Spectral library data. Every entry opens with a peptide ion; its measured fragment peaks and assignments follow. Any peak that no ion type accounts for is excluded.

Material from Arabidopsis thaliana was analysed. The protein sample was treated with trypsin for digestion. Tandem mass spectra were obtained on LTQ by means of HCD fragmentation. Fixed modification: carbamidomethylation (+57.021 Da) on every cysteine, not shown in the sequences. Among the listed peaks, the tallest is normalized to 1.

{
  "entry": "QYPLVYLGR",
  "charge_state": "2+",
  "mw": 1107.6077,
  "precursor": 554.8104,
  "mass": [101.071, 136.076, 175.119, 264.134, 274.119, 292.128, 310.211, 345.221, 372.152, 409.250, 508.288, 545.802, 546.300, 607.356, 720.439, 817.492],
  "rel": [0.238, 0.684, 0.310, 0.573, 0.290, 0.104, 0.091, 0.108, 0.150, 0.204, 0.376, 0.063, 0.083, 0.356, 0.150, 1.000],
  "ion": ["a1", "immonium Y", "y1", "a2", "b2-18", "b2", "int(PLV)", "y3", "b3-17", "y7^2", "y4", "parent-18^2", "parent-17^2", "y5", "y6", "y7"]
}
Chance of being right: 99%